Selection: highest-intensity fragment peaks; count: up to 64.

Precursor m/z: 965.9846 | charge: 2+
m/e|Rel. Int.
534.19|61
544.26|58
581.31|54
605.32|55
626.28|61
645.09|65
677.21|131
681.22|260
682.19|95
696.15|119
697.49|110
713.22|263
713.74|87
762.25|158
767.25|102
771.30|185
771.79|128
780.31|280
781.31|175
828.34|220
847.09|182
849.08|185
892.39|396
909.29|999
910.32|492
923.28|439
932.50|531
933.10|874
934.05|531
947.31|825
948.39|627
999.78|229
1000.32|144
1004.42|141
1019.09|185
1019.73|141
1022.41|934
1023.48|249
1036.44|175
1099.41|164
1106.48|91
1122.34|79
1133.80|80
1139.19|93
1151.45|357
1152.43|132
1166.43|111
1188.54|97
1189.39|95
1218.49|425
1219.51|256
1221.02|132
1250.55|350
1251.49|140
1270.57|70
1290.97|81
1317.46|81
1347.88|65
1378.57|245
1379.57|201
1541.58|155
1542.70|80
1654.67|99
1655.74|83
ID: VIDVDGNPVIEVQYLEE
Probability: 99%
PTMs: none
Calculated mass: 1929.9571 Da
Precursor mass error: -1.3 ppm
Matched intensity: 46%
Cleavages seen: 8 of 16
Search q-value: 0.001
Precursor neutral mass: 1929.955 Da
Peptide ends: one end was not made by the enzyme
Assignments: 681.22 -> y(5), 780.31 -> y(6), 909.29 -> y(7), 1022.41 -> y(8), 1218.49 -> y(10), 713.22 -> b(7), 1151.45 -> b(11), 1250.55 -> b(12), 1378.57 -> b(13), 1541.58 -> b(14), 1654.67 -> b(15), 762.25 -> y(6)-H2O, 581.31 -> b(6)-H2O, 696.15 -> b(7)-NH3, 1004.42 -> b(10)-H2O or y(8)-H2O, 682.19 -> y(5) M+1, 781.31 -> y(6) M+1, 910.32 -> y(7) M+1, 1023.48 -> y(8) M+1, 1152.43 -> b(11) M+1, 1219.51 -> y(10) M+1, 1251.49 -> b(12) M+1, 1379.57 -> b(13) M+1, 1542.70 -> b(14) M+1, 1655.74 -> b(15) M+1

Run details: In terms of species, the sample is from Saccharomyces cerevisiae. The study tests which residues of the TFIIH subunit Tfb2 (p52) HubA domain are needed to hold the translocase Ssl2 (XPB) in TFIIH, using systematic mutagenesis in budding yeast lacking or carrying TFB6. Digestion was done with trypsin. Source instrument: Orbitrap Eclipse. Fragment tolerance: 0.5 m/z.